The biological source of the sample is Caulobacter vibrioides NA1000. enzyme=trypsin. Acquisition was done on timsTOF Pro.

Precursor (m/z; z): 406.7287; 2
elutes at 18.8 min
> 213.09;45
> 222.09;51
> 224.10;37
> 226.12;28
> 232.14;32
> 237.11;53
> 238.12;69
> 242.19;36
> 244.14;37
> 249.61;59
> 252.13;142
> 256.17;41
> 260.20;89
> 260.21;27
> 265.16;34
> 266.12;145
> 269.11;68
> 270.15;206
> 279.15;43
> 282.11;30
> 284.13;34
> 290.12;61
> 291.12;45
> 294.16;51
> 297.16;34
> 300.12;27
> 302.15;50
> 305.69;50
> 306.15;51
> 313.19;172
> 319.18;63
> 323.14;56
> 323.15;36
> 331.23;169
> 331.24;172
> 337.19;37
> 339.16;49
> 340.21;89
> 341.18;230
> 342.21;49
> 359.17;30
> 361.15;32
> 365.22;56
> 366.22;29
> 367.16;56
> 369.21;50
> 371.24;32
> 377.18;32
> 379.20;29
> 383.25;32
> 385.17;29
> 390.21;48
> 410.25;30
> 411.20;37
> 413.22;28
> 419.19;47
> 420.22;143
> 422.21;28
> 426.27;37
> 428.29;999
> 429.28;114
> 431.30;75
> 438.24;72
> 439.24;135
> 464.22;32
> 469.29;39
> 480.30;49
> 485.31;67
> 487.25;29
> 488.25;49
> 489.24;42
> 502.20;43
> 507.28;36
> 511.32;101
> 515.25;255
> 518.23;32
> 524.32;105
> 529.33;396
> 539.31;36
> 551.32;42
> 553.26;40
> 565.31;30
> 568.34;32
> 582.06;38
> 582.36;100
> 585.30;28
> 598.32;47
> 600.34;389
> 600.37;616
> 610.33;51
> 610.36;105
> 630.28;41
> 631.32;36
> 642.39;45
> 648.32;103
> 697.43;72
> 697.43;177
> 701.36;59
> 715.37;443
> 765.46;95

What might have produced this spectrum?
1. DPATPALK | high

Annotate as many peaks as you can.
y4 = 428.29; y6 = 600.37; y5 = 529.33; int(ATPA) = 341.18; int(PAT) = 270.15; y3 = 331.24; b3-H2O = 266.12; int(PAT-H2O) = 252.13; y5-H2O = 511.32; y6-H2O = 582.36; y7-H2O²⁺ = 340.21; y2 = 260.20; int(PATPA) = 438.24; y7 = 697.43; b4-H2O = 367.16; b2 = 213.09; int(PATPAL) = 551.32; y5-H2O²⁺ = 256.17; b6 = 553.26; b3 = 284.13; b5-H2O = 464.22; b4 = 385.17

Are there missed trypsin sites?
None were missed.

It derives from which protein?
TonB-dependent receptor (CCNA_01859, A0A0H3C8C8), residues 563 to 570.